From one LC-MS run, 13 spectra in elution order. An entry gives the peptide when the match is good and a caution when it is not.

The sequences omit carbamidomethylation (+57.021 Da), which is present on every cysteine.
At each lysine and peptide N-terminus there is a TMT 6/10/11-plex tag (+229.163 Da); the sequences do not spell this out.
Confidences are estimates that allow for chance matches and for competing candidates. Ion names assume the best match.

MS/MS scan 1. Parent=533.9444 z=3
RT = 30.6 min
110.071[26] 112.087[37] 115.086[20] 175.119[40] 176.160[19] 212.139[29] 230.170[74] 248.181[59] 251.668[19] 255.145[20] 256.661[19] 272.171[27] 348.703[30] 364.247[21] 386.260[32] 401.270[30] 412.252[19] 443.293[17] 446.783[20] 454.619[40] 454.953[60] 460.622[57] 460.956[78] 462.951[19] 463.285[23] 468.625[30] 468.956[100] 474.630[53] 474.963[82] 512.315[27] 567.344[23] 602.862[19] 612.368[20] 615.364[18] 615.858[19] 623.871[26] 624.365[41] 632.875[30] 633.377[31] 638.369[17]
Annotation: R-NH3 immonium (112.087); y1+ (175.119); cleaved tag (230.170); y2-NH3+ (255.145); b3-H3PO4++ (256.661); y2+ (272.171); b2+ (443.293); y6-H3PO4++ (446.783); b3-H3PO4+ (512.315)
Assignment: GRS(ph)PS(ph)PKPR, 90%
Chemical formula: C57[13C]8H114N18[15N]2O22P2; Error: +0.8 ppm; Bond coverage: 3 of 8; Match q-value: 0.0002; Organism: Homo sapiens; Stretches of unproven order: G1-R2, S3-K7

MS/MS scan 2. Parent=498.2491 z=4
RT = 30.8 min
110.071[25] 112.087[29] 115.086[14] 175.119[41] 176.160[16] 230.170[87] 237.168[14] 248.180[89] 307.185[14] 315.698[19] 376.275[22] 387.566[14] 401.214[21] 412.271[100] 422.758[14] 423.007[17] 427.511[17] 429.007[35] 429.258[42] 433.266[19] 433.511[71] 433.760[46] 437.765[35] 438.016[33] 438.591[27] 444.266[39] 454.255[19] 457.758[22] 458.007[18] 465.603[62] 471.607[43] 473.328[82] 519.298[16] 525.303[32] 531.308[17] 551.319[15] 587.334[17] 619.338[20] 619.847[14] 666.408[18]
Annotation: R-NH3 immonium (112.087); cleaved tag (230.170); y2++ (237.168); y1+ (376.275); y5++ (412.271); y2+ (473.328)
Assignment: S(ph)GM(ox)RSRS(ph)PPRPK, 50% or SGM(ox)RS(ph)RS(ph)PPRPK, 35% or S(ph)GM(ox)RS(ph)RSPPRPK, 5%
Organism: Homo sapiens

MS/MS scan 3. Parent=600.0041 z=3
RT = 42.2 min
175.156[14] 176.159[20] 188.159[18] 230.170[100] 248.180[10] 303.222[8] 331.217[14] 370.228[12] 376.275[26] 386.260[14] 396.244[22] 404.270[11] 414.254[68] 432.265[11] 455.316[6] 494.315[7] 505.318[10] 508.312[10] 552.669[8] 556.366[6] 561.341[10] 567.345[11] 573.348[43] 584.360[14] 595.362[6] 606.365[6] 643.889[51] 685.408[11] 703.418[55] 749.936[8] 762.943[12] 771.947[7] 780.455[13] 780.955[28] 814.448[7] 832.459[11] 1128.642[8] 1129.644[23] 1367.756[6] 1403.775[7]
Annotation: cleaved tag (230.170); a1+ (303.222); b1+ (331.217); y1+ (376.275); b2-H3PO4+ (414.254); y2+ (505.318); p-H3PO4+++ (567.345); internal PKE (584.360); y6++ (595.362); y3+ (606.365); y7++ (643.889); y4-H2O+ (685.408); y4+ (703.418); y5-H2O+ (814.448); y5+ (832.459)
Assignment: TT(ph)PKEPTEK, 98%
Chemical formula: C68[13C]12H136N14[15N]3O26P; Error: +0.6 ppm; Bond coverage: 8 of 8; Organism: Homo sapiens; Stretches of unproven order: none

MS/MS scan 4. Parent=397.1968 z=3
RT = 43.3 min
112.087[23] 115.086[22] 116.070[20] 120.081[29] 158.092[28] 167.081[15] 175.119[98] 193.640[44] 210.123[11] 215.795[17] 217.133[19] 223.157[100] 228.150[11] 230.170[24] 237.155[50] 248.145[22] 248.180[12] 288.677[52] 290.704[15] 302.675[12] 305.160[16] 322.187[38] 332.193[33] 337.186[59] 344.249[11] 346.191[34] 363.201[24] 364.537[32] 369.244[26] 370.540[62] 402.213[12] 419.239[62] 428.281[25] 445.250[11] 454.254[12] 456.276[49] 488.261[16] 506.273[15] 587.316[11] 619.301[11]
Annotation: R-NH3 immonium (112.087); F immonium (120.081); y1-NH3+ (158.092); y1+ (175.119); b1++ (193.640); y3++ (210.123); b2-H2O++ (228.150); cleaved tag (230.170); b2++ (237.155); b3++ (302.675); y2-NH3+ (305.160); y2+ (322.187); b4-H3PO4++ (337.186); p-H3PO4+++ (364.537); y3-NH3+ (402.213); y3+ (419.239); b2-NH3+ (456.276); y4-H3PO4+ (488.261); b3-NH3+ (587.316); y5-H3PO4+ (619.301)
Assignment: RSMS(ph)PFR, 99%
Chemical formula: C45[13C]4H82N14[15N]O15PS; Error: +0.7 ppm; Bond coverage: 6 of 6; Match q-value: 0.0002; Organism: Homo sapiens; Stretches of unproven order: none

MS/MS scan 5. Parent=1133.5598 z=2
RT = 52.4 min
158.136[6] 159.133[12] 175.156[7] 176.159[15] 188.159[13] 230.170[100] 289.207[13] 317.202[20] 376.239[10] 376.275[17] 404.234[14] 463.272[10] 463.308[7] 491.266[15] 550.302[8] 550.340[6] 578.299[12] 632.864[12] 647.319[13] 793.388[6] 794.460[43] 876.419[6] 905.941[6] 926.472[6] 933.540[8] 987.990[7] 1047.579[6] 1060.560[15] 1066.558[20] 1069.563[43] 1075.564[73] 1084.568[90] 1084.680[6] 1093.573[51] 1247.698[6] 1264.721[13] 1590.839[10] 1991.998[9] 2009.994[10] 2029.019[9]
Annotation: cleaved tag (230.170); a1+ (289.207); b1+ (317.202); a2+ (376.239); y1+ (376.275); b2+ (404.234); a3+ (463.272); y2+ (463.308); b3+ (491.266); a4+ (550.302); y3+ (550.340); b4+ (578.299); y9++ (632.864); b5-H3PO4+ (647.319); y5+ (794.460); y15-H3PO4++ (926.472); y6-NH3+ (933.540); y7-NH3+ (1047.579); p-H3PO4++ (1084.568); y9-NH3+ (1247.698); y9+ (1264.721); y12-H3PO4+ (1590.839)
Assignment: SSSSS(ph)QESLNRPFSSK, 95%
Chemical formula: C86[13C]8H155N24[15N]2O36P; Error: +0.3 ppm; Bond coverage: 9 of 15; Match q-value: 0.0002; Organism: Homo sapiens; Stretches of unproven order: S5-E7, S8-R11, P12-F13

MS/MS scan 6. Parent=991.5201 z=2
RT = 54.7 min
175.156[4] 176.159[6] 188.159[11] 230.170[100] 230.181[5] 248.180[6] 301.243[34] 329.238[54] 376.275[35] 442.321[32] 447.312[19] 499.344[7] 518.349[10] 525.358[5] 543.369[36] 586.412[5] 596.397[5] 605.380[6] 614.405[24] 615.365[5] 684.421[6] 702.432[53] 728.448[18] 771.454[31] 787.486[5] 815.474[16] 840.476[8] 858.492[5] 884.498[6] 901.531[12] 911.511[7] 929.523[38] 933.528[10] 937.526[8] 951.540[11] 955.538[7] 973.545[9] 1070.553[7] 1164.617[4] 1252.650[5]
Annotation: cleaved tag (230.170); a1+ (301.243); b1+ (329.238); y1+ (376.275); b2+ (442.321); y2+ (447.312); y3+ (518.349); b3-H2O+ (525.358); b3+ (543.369); a4+ (586.412); b4-H2O+ (596.397); y4+ (605.380); b4+ (614.405); y5-H2O+ (684.421); y5+ (702.432); b5+ (728.448); y6-H3PO4+ (771.454); a6+ (787.486); b6+ (815.474); y7-H3PO4+ (858.492); a7+ (901.531); b7-H2O+ (911.511); b7+ (929.523); y8-H3PO4+ (955.538)
Assignment: VLTANSNPSS(ph)PSAAK, 95%
Chemical formula: C76[13C]8H143N20[15N]2O30P; Error: -1.5 ppm; Bond coverage: 12 of 14; Organism: Homo sapiens; Stretches of unproven order: P8-S10

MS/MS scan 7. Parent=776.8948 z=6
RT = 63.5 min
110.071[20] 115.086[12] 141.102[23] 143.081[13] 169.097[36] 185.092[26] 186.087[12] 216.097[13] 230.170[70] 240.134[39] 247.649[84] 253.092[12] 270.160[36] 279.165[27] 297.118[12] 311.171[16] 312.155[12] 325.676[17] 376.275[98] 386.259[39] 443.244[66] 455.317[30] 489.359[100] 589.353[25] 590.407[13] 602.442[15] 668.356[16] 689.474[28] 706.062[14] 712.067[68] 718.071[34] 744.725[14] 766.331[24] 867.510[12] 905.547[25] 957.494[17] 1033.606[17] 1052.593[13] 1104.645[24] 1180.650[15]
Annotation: H immonium (110.071); cleaved tag (230.170); internal PAA (240.134); internal PAAA (311.171); internal PVD (312.155); y1+ (376.275); b3-H3PO4+ (443.244); y2+ (489.359); y3+ (602.442); b5-H3PO4+ (668.356); y4+ (689.474); b5+ (766.331); internal PKPSVE (867.510); y6+ (905.547); y7+ (1033.606); y8+ (1104.645)
Assignment: GSS(ph)PQNTTTPKPSVEGQQPAAAAACEPVDHAQSESILK, 50% or GS(ph)SPQNTTTPKPSVEGQQPAAAAACEPVDHAQSESILK, 10%

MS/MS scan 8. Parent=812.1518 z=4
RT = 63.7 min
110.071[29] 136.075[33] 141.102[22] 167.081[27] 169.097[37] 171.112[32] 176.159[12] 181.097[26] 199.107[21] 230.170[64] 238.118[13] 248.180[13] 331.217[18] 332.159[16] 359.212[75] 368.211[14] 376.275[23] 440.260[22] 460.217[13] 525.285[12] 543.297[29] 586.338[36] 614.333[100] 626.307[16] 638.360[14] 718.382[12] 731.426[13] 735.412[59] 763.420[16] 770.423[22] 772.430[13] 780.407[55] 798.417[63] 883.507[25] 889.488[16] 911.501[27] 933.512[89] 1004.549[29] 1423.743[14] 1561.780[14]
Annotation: H immonium (110.071); Y immonium (136.075); internal AP-CO (141.102); internal AP (169.097); internal PT-CO (171.112); internal PT-H2O (181.097); internal PT (199.107); cleaved tag (230.170); a1+ (331.217); internal PAY (332.159); b1+ (359.212); y7++ (368.211); y4+ (440.260); internal PAYQ (460.217); b3-H2O+ (525.285); b3+ (543.297); a4+ (586.338); b4+ (614.333); y6+ (638.360); y7-NH3+ (718.382); y7+ (735.412); a6+ (770.423); b6-H2O+ (780.407); b6+ (798.417); a7+ (883.507); b7+ (911.501); y9+ (933.512); y10+ (1004.549); y15+ (1423.743)
Assignment: EPSAPSIPTPAYQSS(ph)PAGGHAPTPPTPAPR, 30% or EPSAPSIPT(ph)PAYQSSPAGGHAPTPPTPAPR, 25% or EPSAPSIPTPAY(ph)QSSPAGGHAPTPPTPAPR, 25% or EPSAPSIPTPAYQS(ph)SPAGGHAPTPPTPAPR, 5%
Organism: Homo sapiens

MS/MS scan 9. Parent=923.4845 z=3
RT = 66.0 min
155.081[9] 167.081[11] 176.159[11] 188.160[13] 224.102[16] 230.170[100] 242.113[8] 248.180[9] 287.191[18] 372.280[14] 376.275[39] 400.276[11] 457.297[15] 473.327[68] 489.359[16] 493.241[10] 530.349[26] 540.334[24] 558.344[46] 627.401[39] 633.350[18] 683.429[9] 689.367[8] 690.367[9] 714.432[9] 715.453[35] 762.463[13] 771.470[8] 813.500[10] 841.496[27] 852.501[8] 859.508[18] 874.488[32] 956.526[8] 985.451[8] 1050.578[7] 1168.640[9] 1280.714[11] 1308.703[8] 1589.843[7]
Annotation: internal SGP-H2O (224.102); cleaved tag (230.170); internal SGP (242.113); y1+ (376.275); y2+ (473.327); y3+ (530.349); y4+ (627.401); y10++ (633.350); y5+ (714.432); y9+ (1168.640); b11-H3PO4+ (1308.703)
Assignment: RLSSVSGPS(ph)PEPPPLDESPGPK, 85%
Chemical formula: C113[13C]8H197N28[15N]2O41P; Error: +4.2 ppm; Bond coverage: 7 of 21; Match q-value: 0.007; Organism: Homo sapiens; Stretches of unproven order: R1-P12, P14-E17

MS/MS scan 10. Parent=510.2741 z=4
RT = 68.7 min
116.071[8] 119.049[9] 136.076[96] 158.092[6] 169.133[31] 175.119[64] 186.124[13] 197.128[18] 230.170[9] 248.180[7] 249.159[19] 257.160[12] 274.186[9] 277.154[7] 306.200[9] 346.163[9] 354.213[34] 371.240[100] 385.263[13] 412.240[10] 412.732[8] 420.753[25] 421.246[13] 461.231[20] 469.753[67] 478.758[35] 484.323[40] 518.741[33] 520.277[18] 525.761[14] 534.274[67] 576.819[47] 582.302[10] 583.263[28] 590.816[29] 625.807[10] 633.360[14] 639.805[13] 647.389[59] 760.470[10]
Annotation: Y immonium (136.076); y1-NH3+ (158.092); internal PV-CO (169.133); y1+ (175.119); y3++ (186.124); internal PV (197.128); cleaved tag (230.170); internal LY-CO (249.159); y2-NH3+ (257.160); y2+ (274.186); internal LY (277.154); b3-H3PO4++ (306.200); b6+++ (346.163); y3-NH3+ (354.213); y3+ (371.240); b5-H3PO4++ (412.240); b5++ (461.231); b6-H3PO4++ (469.753); y4+ (484.323); b6++ (518.741); b7-H3PO4++ (534.274); b7++ (583.263); b8-H3PO4++ (590.816); b8++ (639.805); y5+ (647.389); y6+ (760.470)
Assignment: RRS(ph)PDDELLYLPVR, 99%
Chemical formula: C84[13C]4H146N24[15N]O28P; Error: +3.0 ppm; Bond coverage: 9 of 13; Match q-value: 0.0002; Organism: Homo sapiens; Stretches of unproven order: R1-D5

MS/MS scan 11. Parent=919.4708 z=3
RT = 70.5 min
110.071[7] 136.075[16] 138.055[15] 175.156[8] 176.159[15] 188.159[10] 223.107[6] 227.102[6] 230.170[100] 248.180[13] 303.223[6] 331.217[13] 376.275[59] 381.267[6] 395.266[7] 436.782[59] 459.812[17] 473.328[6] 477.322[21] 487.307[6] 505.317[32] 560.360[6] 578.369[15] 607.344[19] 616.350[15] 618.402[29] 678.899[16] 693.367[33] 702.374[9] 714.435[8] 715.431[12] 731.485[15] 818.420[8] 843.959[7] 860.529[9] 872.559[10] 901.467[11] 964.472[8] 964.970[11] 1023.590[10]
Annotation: Y immonium (136.075); internal PE (227.102); cleaved tag (230.170); a1+ (303.223); b1+ (331.217); y1+ (376.275); b3++ (395.266); b4-H3PO4++ (436.782); y2-H2O+ (487.307); y2+ (505.317); b7-H3PO4++ (607.344); y3+ (618.402); b9-H3PO4++ (693.367); y4+ (731.485); b11-H3PO4++ (818.420); y5+ (860.529); b4-H3PO4+ (872.559); b13-H3PO4++ (964.472); b13-H3PO4++ isotope (964.970); y6+ (1023.590)
Assignment: TTKT(ph)PEDGDYSYEIIEK, 98%
Chemical formula: C111[13C]12H194N22[15N]3O43P; Error: +3.3 ppm; Bond coverage: 8 of 16; Organism: Homo sapiens; Stretches of unproven order: T2-K3, T4-S11

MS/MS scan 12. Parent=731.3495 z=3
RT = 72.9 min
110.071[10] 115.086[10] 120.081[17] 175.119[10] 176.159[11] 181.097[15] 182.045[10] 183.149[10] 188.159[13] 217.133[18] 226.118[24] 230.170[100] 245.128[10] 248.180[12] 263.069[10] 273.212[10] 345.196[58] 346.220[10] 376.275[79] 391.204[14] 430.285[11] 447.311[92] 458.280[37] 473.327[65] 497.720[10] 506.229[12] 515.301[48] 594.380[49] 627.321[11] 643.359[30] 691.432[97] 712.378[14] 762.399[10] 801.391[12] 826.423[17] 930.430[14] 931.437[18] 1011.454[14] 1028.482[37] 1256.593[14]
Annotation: F immonium (120.081); internal PF-CO (217.133); cleaved tag (230.170); internal PF (245.128); internal DM(ox) (263.069); b1+ (345.196); y4++ (346.220); y1+ (376.275); a2+ (430.285); y2+ (447.311); b2+ (458.280); b3+ (515.301); y3+ (594.380); b4+ (643.359); y4+ (691.432); b5-H3PO4+ (712.378); b6-H3PO4+ (826.423); b8-H3PO4+ (1028.482); b10-H3PO4+ (1256.593)
Assignment: DLGQS(ph)NSDLDM(ox)PFAK, 85% or DLGQSNS(ph)DLDM(ox)PFAK, 10%
Chemical formula: C85[13C]8H149N20[15N]2O34PS; Error: -0.3 ppm; Bond coverage: 8 of 14; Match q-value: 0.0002; Organism: Homo sapiens; Stretches of unproven order: S5-M11

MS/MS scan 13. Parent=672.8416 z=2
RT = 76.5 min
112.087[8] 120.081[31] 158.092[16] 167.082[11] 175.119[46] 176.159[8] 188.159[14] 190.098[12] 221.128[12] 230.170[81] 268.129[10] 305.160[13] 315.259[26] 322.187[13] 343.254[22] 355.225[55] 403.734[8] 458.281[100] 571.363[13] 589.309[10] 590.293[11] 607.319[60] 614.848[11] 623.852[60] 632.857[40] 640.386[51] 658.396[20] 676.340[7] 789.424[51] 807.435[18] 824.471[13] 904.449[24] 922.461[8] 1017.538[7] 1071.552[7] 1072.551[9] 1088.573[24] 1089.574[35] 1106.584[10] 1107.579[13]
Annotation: R-NH3 immonium (112.087); F immonium (120.081); y1-NH3+ (158.092); y1+ (175.119); cleaved tag (230.170); y2-NH3+ (305.160); a1+ (315.259); y2+ (322.187); b1+ (343.254); b2+ (458.281); b3+ (571.363); y5-H2O+ (589.309); y5-NH3+ (590.293); y5+ (607.319); p-H3PO4++ (623.852); b4-H3PO4+ (640.386); y6-H3PO4+ (676.340); y7-H3PO4+ (789.424); b6-H3PO4+ (824.471)
Assignment: IDIS(ph)PSTFR, 98%
Chemical formula: C54[13C]4H95N13[15N]O20P; Error: -0.2 ppm; Bond coverage: 6 of 8; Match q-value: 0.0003; Organism: Homo sapiens; Stretches of unproven order: P5-T7

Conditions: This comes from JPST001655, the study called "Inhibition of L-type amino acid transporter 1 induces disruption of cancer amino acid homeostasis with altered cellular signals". Sample organism: Homo sapiens. Phosphoproteomics of three human biliary tract cancer cell lines treated briefly with the LAT1 inhibitor JPH203 versus untreated controls. Cells were treated for 15 or 30 minutes to find immediate phosphorylation signaling changes. Protein digestion was performed with trypsin. Acquired on Q Exactive.